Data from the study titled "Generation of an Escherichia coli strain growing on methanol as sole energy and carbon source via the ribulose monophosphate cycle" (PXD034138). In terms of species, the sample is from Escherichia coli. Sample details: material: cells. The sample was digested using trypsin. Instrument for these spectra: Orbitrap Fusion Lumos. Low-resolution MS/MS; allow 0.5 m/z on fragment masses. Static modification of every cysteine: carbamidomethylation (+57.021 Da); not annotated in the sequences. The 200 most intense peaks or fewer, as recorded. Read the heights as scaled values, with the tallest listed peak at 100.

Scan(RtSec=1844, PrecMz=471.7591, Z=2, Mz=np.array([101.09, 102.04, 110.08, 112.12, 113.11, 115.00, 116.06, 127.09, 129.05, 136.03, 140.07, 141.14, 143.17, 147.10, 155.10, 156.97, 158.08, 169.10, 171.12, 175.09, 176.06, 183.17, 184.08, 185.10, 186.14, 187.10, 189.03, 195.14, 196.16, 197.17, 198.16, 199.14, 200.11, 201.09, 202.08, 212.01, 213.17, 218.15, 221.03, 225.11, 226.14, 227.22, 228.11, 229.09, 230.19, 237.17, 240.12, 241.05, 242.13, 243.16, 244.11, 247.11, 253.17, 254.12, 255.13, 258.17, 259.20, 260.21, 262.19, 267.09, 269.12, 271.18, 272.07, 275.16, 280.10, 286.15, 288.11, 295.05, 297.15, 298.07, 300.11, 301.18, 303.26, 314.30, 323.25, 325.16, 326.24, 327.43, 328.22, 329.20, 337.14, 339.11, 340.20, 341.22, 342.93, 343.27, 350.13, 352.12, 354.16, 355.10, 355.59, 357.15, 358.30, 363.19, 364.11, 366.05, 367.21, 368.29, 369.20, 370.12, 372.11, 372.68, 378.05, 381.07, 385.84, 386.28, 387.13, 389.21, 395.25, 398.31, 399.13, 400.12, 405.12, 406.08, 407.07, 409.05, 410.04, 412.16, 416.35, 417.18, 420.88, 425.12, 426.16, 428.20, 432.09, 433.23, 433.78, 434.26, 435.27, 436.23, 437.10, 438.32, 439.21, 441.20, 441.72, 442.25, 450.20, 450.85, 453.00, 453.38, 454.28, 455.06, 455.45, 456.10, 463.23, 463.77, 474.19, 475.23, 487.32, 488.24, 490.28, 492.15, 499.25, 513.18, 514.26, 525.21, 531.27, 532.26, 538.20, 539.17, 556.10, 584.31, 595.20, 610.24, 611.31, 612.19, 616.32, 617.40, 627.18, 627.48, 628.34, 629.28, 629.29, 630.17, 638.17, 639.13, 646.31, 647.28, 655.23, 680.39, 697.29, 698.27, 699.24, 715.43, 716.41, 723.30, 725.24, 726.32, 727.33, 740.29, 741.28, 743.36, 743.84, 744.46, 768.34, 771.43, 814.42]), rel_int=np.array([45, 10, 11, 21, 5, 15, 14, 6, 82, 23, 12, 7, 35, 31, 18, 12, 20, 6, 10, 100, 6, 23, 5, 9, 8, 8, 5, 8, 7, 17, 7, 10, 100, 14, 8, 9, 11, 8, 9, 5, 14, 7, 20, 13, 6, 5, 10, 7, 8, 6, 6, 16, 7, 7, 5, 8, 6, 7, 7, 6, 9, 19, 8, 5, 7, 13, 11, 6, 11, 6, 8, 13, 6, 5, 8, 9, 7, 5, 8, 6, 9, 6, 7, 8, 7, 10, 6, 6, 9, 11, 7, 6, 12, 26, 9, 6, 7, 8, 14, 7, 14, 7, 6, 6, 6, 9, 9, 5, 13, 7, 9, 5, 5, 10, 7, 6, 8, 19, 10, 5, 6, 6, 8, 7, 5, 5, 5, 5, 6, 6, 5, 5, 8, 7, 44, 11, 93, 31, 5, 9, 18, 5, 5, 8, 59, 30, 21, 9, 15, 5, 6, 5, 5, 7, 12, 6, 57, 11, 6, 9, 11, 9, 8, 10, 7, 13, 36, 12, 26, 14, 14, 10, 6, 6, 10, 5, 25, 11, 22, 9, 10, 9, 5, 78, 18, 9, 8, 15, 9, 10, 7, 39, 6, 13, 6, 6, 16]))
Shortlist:
- [Carbamyl]-RPDGSVIR	0.90
Calculated mass: 941.5043 Da; Precursor mass error: -0.7 ppm; Intensity explained: 21%; Bonds covered: 7 of 7; Protein match: Large ribosomal subunit protein uL14 (rplN, P0ADY5); Species: Escherichia coli; Measured neutral mass: 941.504 Da
Peak identities: 158.08 -> y1-NH3+; 175.09 -> y1+; 200.11 -> b1+; 269.12 -> a2+; 271.18 -> y2-NH3+; 280.10 -> b2-NH3+; 288.11 -> y2+; 297.15 -> b2+; 369.20 -> y3-H2O+; 387.13 -> y3+; 412.16 -> b3+; 474.19 -> y4+; 475.23 -> y4+ iso1; 514.26 -> y5-NH3+; 531.27 -> y5+; 532.26 -> y5+ iso1; 538.20 -> b5-H2O+; 539.17 -> b5-NH3+; 646.31 -> y6+; 647.28 -> y6+ iso1; 655.23 -> b6+; 743.36 -> y7+; 768.34 -> b7+